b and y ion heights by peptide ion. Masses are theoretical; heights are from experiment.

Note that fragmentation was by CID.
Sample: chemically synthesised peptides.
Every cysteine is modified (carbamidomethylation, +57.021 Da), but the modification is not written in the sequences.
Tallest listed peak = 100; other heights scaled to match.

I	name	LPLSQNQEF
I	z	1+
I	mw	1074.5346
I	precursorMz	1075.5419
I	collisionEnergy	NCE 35
      m/z INTENSITY annotation
  324.228         2        b3
  411.260         4        b4
  423.187         5        y3
  537.230         9        y4
  539.319        21        b5
  653.362        33        b6
  665.289        11        y5
  752.321        17        y6
  781.420        41        b7
  865.405        18        y7
  910.463       100        b8
  962.458        43        y8

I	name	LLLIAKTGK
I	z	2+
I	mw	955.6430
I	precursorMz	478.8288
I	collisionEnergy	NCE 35
      m/z INTENSITY annotation
  227.175        48        b2
  305.182         8        y3
  340.259        26        b3
  365.745        67     y7^2+
  422.287        20     y8^2+
  433.277        10        y4
  453.344         8        b4
  504.314        46        y5
  524.381         4        b5
  617.398        57        y6
  652.476         1        b6
  730.482       100        y7
  753.523         1        b7
  810.545         2        b8
  843.566         3        y8

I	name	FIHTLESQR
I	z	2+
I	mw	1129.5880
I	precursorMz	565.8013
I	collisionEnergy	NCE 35
      m/z INTENSITY annotation
  261.160         2        b2
  390.210        10        y3
  398.219        21        b3
  435.725       100     y7^2+
  492.267         3     y8^2+
  499.266         7        b4
  519.252        16        y4
  612.350         4        b5
  632.336        21        y5
  733.384        45        y6
  741.393         6        b6
  870.443        20        y7

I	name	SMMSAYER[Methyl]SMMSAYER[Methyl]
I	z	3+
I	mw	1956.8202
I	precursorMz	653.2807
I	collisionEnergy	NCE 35
      m/z INTENSITY annotation
  219.080         5        b2
  318.177         2        y2
  350.120         3        b3
  385.679         5     y6^2+
  437.152         2        b4
  451.199         2     y7^2+
  481.241        18        y3
  485.710         2     b8^2+
  508.189         3        b5
  529.226         7     b9^2+
  552.278        10        y4
  579.773         4     y9^2+
  594.746        10    b10^2+
  639.310        30        y5
  644.295        16    y10^2+
  671.253         1        b6
  703.782         8    b12^2+
  725.826        15    y11^2+
  739.301        12    b13^2+
  761.345         7    y12^2+
  770.350        32        y6
  800.295         3        b7
  804.861        49    y13^2+
  820.832         1    b14^2+
  870.381       100    y14^2+
  885.354         2    b15^2+
  901.391         3        y7
  970.412         1        b8
  988.423         2        y8
 1057.444         3        b9
 1188.485         3       b10

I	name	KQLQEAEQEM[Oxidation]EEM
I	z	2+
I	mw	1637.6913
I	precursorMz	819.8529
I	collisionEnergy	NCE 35
      m/z INTENSITY annotation
  279.101         3        y2
  370.245         6        b3
  408.144         3        y3
  498.303         7        b4
  555.179        11        y4
  616.285         6    b10^2+
  627.346        19        b5
  680.806        30    b11^2+
  684.221        11        y5
  698.383        26        b6
  745.327       100    b12^2+
  812.280         4        y6
  827.426        18        b7
  941.323        15        y7
  955.484        27        b8
 1012.360        15        y8
 1084.527        26        b9
 1141.402        12        y9
 1231.562        16       b10
 1269.461         8       y10
 1360.605        17       b11
 1382.545         4       y11

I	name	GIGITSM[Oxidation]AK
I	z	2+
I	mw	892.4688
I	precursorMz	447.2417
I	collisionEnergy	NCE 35
      m/z INTENSITY annotation
  147.113         3        y1
  171.113        19        b2
  218.150         2        y2
  228.134        10        b3
  333.678         1     y6^2+
  341.218        44        b4
  362.189         9     y7^2+
  365.185         6        y3
  418.731         2     y8^2+
  442.266         2        b5
  452.217        10        y4
  529.298         3        b6
  553.265       100        y5
  666.349         8        y6
  676.333         2        b7
  723.371       100        y7
  747.371         4        b8

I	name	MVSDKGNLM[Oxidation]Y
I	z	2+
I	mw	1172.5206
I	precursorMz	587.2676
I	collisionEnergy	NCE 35
      m/z INTENSITY annotation
  182.081         4        y1
  231.116        26        b2
  318.148         3        b3
  329.117        19        y2
  423.213         2     b8^2+
  433.175         4        b4
  442.201        10        y3
  472.213         3     y8^2+
  496.731        69     b9^2+
  521.747         4     y9^2+
  561.270         6        b5
  613.265         4        y5
  618.292         1        b6
  732.334        11        b7
  741.360         3        y6
  845.419        29        b8
  856.387         6        y7
  943.419       100        y8
  992.454        16        b9
 1042.487         6        y9

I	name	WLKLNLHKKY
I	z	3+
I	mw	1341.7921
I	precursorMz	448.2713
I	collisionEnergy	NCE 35
      m/z INTENSITY annotation
  182.081        26        y1
  271.178         6     b4^2+
  288.169         7     y4^2+
  300.171        13        b2
  310.176        12        y2
  344.711         6     y5^2+
  384.742         6     b6^2+
  401.732         1     y6^2+
  428.266        17        b3
  438.271        19        y3
  458.274        30     y7^2+
  517.319        10     b8^2+
  522.322       100     y8^2+
  541.350         1        b4
  575.330        14        y4
  578.864        68     y9^2+
  581.366        39     b9^2+
  655.393         4        b5
  688.414         3        y5
  768.477         3        b6
  802.457         3        y6
  915.541         3        y7